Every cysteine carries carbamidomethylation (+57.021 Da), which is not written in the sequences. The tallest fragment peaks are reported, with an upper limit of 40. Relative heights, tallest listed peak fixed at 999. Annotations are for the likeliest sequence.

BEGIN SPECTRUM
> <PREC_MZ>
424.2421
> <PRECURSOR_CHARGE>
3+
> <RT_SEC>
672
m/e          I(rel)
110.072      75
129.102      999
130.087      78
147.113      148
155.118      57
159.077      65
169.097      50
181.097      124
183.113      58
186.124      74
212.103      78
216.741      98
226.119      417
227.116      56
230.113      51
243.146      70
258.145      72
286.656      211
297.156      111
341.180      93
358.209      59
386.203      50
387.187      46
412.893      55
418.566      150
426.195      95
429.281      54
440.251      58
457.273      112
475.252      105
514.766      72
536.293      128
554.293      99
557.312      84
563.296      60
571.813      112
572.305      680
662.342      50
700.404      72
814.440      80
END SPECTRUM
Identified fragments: y1 +K = 147.113, y4 +AQE = 475.252, y5 +P = 572.305, y5++ = 286.656, y6 +K = 700.404, y7 +N = 814.440, y10++ +SAV = 536.293, y11++ +A = 571.813, b4 = 358.209, b5 +V = 457.273, y1-H2O = 129.102, y1-NH3 = 130.087, y2-H2O = 258.145, y3-H2O = 386.203, y3-NH3 = 387.187, y11-NH3++ = 563.296, b2-NH3 = 183.113, b4-NH3 = 341.180, b5-NH3 = 440.251, b6-NH3 = 554.293, a5 = 429.281, p-NH3+++ = 418.566, int(AS) = 159.077, int(PA) = 169.097, int(ASA-H2O) = 212.103, int(ASA) = 230.113, int(NK) = 243.146, int(PAQ) = 297.156, int(PAQE) = 426.195
Peptide matches:
1. KASAVNKPAQEK, 99%
Mods: none
Calculated mass: 1269.7041 Da
Bond coverage: 8 of 11
Residues whose order the peaks leave open: S3-A4, A9-E11

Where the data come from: Origin (species): Giardia duodenalis assemblage B. Experimental condition: strain: WBC6; material: trophozoites; genotype: wild type (untransfected); medium: modified TYI-S-33. Enzymatic digestion was performed using trypsin. Mass spectrometer: Q Exactive HF. Fragmentation method: HCD.